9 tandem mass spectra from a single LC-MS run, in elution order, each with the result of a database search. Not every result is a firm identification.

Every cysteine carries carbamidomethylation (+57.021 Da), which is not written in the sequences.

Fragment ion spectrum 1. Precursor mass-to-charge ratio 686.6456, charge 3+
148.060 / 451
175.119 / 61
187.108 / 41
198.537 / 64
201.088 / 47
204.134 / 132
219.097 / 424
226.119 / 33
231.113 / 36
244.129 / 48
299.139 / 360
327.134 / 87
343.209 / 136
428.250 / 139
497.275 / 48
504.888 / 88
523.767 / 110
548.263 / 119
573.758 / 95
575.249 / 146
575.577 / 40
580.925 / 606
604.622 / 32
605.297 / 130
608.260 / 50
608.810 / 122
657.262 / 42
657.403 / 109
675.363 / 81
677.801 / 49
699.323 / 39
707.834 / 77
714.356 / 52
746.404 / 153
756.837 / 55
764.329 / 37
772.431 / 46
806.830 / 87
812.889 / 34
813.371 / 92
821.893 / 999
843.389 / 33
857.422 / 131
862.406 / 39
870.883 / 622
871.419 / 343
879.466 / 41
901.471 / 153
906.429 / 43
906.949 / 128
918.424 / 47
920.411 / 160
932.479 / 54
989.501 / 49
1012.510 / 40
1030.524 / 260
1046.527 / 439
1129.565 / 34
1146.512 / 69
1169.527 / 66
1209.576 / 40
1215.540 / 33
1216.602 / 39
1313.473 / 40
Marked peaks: {"y1": 148.060, "y2": 219.097, "b4": 428.250, "b14^2": 813.371, "b15^2": 870.883, "b16^2": 920.411, "y2-18": 201.088, "y14-18^2": 806.830, "b5-98": 497.275, "b8-98": 879.466, "b13-98^2": 707.834, "b15-98^2": 821.893, "b17-98^2": 906.949}
Hits:
#1 KAIDS[+79.9663]PERPAHDDLDVAE (prob. 60%)

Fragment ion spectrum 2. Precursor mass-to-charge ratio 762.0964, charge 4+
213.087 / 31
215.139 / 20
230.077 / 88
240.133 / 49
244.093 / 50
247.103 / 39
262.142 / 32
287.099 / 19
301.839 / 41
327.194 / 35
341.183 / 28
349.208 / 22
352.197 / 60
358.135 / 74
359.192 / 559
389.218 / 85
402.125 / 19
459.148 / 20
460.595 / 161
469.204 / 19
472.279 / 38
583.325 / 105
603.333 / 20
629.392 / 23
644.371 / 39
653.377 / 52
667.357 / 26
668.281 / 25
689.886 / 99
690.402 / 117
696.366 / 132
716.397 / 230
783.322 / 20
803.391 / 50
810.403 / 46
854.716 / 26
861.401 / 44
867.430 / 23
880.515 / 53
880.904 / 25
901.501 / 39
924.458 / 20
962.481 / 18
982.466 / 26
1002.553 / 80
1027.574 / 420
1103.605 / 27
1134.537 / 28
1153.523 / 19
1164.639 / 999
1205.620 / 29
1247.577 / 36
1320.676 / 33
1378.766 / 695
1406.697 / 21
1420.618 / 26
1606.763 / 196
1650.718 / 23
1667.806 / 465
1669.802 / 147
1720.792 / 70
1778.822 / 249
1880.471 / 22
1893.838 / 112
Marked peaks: {"y2": 262.142, "y3": 359.192, "y4": 472.279, "y6": 716.397, "y8": 901.501, "y9": 1002.553, "y10": 1103.605, "y15^2": 803.391, "y16": 1720.792, "b3": 230.077, "b4": 358.135, "b7": 696.366, "b9": 810.403, "b10": 867.430, "b11": 924.458, "b14": 1153.523, "y3-18": 341.183, "y17-17^2": 880.904, "b5-17": 469.204, "internal DGN": 287.099, "internal DGND": 402.125}
Hits:
#1 GGDQKPIGGGGGGDDGDGNDDTTTGKPFIPDK (prob. 99%)
Mass error: -1.0 ppm; Protein: Glutaminase A (SMACR_02525, A0A8S8ZQD4); Termini: one end was not made by the enzyme; Order taken from the database: G1-D3, K5-I7, G12-D14, D15-G16, G18-T22, G25-K26, P27-F28, D31-K32

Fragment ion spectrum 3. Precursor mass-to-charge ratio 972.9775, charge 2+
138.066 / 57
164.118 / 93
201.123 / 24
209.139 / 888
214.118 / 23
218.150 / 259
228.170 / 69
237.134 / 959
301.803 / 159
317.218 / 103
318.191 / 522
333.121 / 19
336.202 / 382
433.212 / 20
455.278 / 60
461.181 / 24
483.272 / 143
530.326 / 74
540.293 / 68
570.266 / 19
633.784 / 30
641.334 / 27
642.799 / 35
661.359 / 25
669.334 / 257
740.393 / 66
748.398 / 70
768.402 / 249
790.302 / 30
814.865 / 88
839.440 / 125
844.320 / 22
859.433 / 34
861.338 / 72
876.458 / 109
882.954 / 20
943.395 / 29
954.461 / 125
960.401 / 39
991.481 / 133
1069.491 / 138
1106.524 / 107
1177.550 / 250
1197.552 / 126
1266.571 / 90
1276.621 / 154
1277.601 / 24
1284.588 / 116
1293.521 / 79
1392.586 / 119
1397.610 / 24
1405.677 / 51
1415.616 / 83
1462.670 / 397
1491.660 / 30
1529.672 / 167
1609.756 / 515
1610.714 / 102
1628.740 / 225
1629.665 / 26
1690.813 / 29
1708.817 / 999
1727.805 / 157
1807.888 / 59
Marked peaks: {"y2": 218.150, "y3": 317.218, "y5": 530.326, "y7": 748.398, "y8": 876.458, "y9": 991.481, "y10": 1106.524, "y11": 1177.550, "y12": 1276.621, "y13": 1405.677, "y14": 1462.670, "y15": 1609.756, "y16": 1708.817, "y17": 1807.888, "b2": 237.134, "b3": 336.202, "b4": 483.272, "b5": 540.293, "b6": 669.334, "b7": 768.402, "b8": 839.440, "b9": 954.461, "b10": 1069.491, "b11": 1197.552, "b12": 1284.588, "b12^2": 642.799, "b13": 1415.616, "b14": 1529.672, "b15": 1628.740, "b15^2": 814.865, "b16": 1727.805, "y2-17": 201.123, "y8-17": 859.433, "y16-18": 1690.813, "b3-18": 318.191, "b12-18": 1266.571, "b12-18^2": 633.784, "b13-18": 1397.610, "b15-18": 1610.714, "a2": 209.139, "a4": 455.278, "internal NV": 214.118, "internal VK": 228.170, "internal SMN": 333.121, "internal QSMN": 461.181}
Hits:
#1 HVVFGEVADDQSMNVVKA (prob. 99%)
Mass error: -0.3 ppm; Protein: Peptidyl-prolyl cis-trans isomerase (SMACR_01404, A0A8S8ZUD7); Termini: one end was not made by the enzyme; Order taken from the database: K17-A18

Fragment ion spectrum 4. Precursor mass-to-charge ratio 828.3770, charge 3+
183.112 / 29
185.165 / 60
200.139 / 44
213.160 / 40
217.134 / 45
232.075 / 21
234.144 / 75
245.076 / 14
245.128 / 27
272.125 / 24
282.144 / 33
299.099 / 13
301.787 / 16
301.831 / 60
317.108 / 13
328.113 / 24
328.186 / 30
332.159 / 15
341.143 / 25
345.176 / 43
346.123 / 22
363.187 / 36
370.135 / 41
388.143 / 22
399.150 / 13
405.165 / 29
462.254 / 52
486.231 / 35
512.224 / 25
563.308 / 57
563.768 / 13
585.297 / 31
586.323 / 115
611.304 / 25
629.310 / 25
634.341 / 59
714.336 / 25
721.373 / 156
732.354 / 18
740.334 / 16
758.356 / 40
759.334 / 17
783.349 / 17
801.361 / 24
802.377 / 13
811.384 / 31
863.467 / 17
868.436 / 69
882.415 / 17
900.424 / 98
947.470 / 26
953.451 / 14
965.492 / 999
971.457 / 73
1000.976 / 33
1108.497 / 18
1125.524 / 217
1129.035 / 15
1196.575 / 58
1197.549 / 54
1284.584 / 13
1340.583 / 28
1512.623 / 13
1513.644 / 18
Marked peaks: {"y2": 234.144, "y3": 363.187, "y4": 462.254, "y5": 563.308, "y6": 634.341, "y7": 721.373, "y8": 868.436, "y9": 965.492, "y10": 1125.524, "y11": 1196.575, "b2": 213.160, "b3": 328.186, "b6": 629.310, "b7": 758.356, "b9": 900.424, "b10": 971.457, "y3-18": 345.176, "y9-18": 947.470, "y10-17": 1108.497, "y16-18^2": 783.349, "b6-18": 611.304, "b7-18": 740.334, "b8-18": 811.384, "b9-18": 882.415, "b10-18": 953.451, "b15-18": 1340.583, "a2": 185.165, "internal PF-28": 217.134, "internal AC": 232.075, "internal DE": 245.076, "internal PF": 245.128, "internal AEA": 272.125, "internal N[+0.9840]GGS": 317.108, "internal DET-18": 328.113, "internal PFS": 332.159, "internal DET": 346.123}
Hits:
#1 VLDETAEAAAN[+0.9840]GGSACPFSATVESK (prob. 90%)
Mass error: -3.1 ppm; Protein: Globin-sensor domain-containing protein (SMACR_00294, A0A8S9A5U9); Order taken from the database: V1-L2, E4-A6, N11-S14, S24-K25

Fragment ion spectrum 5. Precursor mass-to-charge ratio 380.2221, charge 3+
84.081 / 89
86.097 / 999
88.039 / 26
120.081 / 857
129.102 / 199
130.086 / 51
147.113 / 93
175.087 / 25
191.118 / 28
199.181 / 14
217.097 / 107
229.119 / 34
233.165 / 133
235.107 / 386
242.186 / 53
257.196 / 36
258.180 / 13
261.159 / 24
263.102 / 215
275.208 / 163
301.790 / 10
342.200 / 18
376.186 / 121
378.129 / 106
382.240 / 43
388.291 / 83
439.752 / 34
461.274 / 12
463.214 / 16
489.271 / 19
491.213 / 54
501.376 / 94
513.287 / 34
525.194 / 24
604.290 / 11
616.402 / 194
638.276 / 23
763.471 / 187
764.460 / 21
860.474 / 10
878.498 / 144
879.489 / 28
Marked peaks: {"y1": 147.113, "y2": 275.208, "y3": 388.291, "y4": 501.376, "y5": 616.402, "y6": 763.471, "y6^2": 382.240, "y7": 878.498, "y7^2": 439.752, "y8^2": 513.287, "b2": 261.159, "b3": 376.186, "b5": 638.276, "y1-18": 129.102, "y1-17": 130.086, "y2-18": 257.196, "y2-17": 258.180, "a2": 233.165, "internal DL": 229.119, "internal FD-28": 235.107, "internal IK": 242.186, "internal FD": 263.102, "internal DLI": 342.200, "internal DFD": 378.129, "internal FDLI": 489.271, "internal DFDL": 491.213, "internal FDFD": 525.194, "imm. K-17": 84.081, "imm. L/I": 86.097, "imm. D": 88.039, "imm. F": 120.081}
Hits:
#1 IFDFDLIKK (prob. 99%)
Mass error: +0.9 ppm; Protein: Phosphoglucomutase (SMACR_04221, A0A8S8ZTC5); Termini: one end was not made by the enzyme; Order taken from the database: none

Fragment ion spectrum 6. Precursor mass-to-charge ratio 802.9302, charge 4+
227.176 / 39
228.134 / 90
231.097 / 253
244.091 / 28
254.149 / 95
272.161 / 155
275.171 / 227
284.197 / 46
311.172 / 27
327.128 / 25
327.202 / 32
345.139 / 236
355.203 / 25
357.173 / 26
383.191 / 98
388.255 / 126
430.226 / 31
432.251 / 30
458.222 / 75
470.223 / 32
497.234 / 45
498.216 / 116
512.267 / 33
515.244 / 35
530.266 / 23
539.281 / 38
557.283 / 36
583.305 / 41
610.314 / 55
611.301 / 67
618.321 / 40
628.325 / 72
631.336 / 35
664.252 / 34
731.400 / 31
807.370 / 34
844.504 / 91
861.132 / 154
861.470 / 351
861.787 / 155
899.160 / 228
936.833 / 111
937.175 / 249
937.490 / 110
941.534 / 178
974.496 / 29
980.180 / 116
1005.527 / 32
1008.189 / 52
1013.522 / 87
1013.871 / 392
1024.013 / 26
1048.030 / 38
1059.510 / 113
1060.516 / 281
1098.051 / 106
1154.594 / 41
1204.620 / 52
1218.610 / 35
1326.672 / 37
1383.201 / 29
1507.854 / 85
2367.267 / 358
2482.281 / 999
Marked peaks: {"y3": 275.171, "y4": 388.255, "y14": 1507.854, "y21": 2367.267, "y22": 2482.281, "y23^3": 861.132, "y25^3": 936.833, "y27^3": 1013.522, "b3": 272.161, "b5": 515.244, "b6": 628.325, "b3-18": 254.149, "b4-18": 383.191, "b5-18": 497.234, "b5-17": 498.216, "b6-18": 610.314, "b6-17": 611.301, "b9-18": 937.490, "internal LL": 227.176, "internal NL": 228.134, "internal TE": 231.097, "internal EN": 244.091, "internal LLG": 284.197, "internal TEN-18": 327.128, "internal NLV": 327.202, "internal TEN": 345.139, "internal ENL": 357.173, "internal TENL": 458.222, "y23^3 isotope": 861.470, "y25^3 isotope": 937.175}
Hits:
#1 AVTENLVDLVW[+31.9898]GESRPPRPSEPVFLLGAK (prob. 35%)

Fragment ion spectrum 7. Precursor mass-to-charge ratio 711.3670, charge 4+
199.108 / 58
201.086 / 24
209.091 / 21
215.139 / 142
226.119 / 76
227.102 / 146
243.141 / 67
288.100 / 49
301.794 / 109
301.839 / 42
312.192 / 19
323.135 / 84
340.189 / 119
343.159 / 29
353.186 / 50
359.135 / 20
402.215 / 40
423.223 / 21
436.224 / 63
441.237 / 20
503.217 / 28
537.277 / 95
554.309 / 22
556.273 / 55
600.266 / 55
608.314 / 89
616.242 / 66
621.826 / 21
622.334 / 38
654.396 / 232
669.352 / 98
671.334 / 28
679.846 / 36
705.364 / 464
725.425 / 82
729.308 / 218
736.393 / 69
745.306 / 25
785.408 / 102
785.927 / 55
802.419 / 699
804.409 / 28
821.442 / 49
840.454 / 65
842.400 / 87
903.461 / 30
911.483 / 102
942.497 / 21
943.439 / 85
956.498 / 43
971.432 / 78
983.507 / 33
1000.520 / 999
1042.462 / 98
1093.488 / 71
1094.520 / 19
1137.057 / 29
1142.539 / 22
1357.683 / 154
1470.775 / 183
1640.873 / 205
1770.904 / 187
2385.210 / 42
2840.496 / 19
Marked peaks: {"y3": 436.224, "y4": 537.277, "y5": 608.314, "y6": 705.364, "y6^2": 353.186, "y7": 802.419, "y8": 903.461, "y9": 1000.520, "y11^2": 621.826, "y12": 1357.683, "y13": 1470.775, "y14^2": 785.408, "y15": 1640.873, "b2": 215.139, "b3": 312.192, "b4": 441.237, "b5": 554.309, "y9-17": 983.507, "b4-18": 423.223, "internal TP": 199.108, "internal EA": 201.086, "internal PE-18": 209.091, "internal PE": 227.102, "internal LDN": 343.159, "internal PEIM[+15.9949]EE": 745.306}
Hits:
#1 LTPEIM[+15.9949]EEIEAVLDNKPTPPATFNR via the M+1 peak (prob. 98%)
Protein: NADP-dependent oxidoreductase domain-containing protein (SMACR_00541, A0A8S8ZX50); Order taken from the database: L1-T2, M6-E10, N15-K16, F23-R25

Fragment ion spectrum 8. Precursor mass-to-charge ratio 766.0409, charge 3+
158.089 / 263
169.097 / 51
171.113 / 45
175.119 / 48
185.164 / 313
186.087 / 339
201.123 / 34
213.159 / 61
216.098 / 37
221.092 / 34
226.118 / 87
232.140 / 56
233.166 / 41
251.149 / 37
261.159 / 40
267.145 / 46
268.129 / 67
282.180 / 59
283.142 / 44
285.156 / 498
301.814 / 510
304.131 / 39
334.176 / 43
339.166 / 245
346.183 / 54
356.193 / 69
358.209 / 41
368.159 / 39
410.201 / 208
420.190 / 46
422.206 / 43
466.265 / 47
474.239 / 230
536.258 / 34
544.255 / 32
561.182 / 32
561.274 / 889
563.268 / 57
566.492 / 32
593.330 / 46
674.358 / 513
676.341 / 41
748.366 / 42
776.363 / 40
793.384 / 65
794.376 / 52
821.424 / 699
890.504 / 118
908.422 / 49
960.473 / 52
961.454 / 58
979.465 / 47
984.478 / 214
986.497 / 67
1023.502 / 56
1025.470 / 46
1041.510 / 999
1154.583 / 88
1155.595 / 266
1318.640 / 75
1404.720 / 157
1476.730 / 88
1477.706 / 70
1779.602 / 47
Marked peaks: {"y1": 175.119, "y2": 232.140, "y3": 346.183, "y4": 474.239, "y5": 561.274, "y6": 674.358, "y7": 821.424, "y8": 984.478, "y9": 1041.510, "y10": 1154.583, "b2": 186.087, "b3": 285.156, "b4": 356.193, "y9-18": 1023.502, "b3-18": 267.145, "b3-17": 268.129, "b4-17": 339.166, "b10-17": 961.454, "a2": 158.089, "internal AV": 171.113, "internal IS": 201.123, "internal SQ": 216.098, "internal GY": 221.092, "internal FI-28": 233.166, "internal FI": 261.159, "internal VAY": 334.176, "internal GYF": 368.159, "y10 isotope": 1155.595}
Hits:
#1 NAVAYMGLGTYLGYFISQNGR via the M+1 peak (prob. 90%)
Protein: TauD/TfdA-like domain-containing protein (SMACR_02737, A0A8S9A6P8); Order taken from the database: N1-A2, Y5-Y11

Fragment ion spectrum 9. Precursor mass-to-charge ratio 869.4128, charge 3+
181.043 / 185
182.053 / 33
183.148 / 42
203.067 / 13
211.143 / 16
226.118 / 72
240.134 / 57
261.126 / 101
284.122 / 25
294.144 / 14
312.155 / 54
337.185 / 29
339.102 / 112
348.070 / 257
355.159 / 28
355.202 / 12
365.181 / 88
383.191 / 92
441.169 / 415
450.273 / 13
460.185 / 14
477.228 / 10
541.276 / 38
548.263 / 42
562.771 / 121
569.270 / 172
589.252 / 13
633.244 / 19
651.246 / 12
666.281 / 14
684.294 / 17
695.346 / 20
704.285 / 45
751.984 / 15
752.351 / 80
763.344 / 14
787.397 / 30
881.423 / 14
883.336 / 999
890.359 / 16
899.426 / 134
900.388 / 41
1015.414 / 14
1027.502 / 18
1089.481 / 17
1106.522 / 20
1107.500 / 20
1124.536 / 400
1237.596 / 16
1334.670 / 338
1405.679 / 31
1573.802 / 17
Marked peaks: {"y4": 477.228, "y5": 548.263, "y6": 695.346, "y7": 752.351, "y8": 899.426, "y10": 1124.536, "y10^2": 562.771, "y11": 1237.596, "y12": 1334.670, "y15": 1573.802, "y15^2": 787.397, "b3": 312.155, "b4": 383.191, "b5": 569.270, "b6": 684.294, "y8-18": 881.423, "y10-18": 1106.522, "y10-17": 1107.500, "b3-18": 294.144, "b4-18": 365.181, "b6-18": 666.281, "b8-18": 900.388, "b9-18": 1015.414, "a5": 541.276, "internal PL-28": 183.148, "internal DS": 203.067, "internal PL": 211.143, "internal PQ": 226.118, "internal PAA": 240.134, "internal DPA": 284.122, "internal PAAP": 337.185, "internal DPAA": 355.159, "internal PAAPL": 450.273}
Hits:
#1 [-18.0106]-ELSAWDSFDPAAPLPQFGFADNTK (prob. 75%)

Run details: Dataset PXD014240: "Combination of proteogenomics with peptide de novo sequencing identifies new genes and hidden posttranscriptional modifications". Sample origin: Sordaria macrospora. Recorded for this sample: strain: R19027 (wild type); genotype: wild type; genome: PRJNA391581; material: mycelium; time: 7 days; medium: BMM liquid medium; method: trypsin digestion, pH 8. Proteolytic enzyme: trypsin.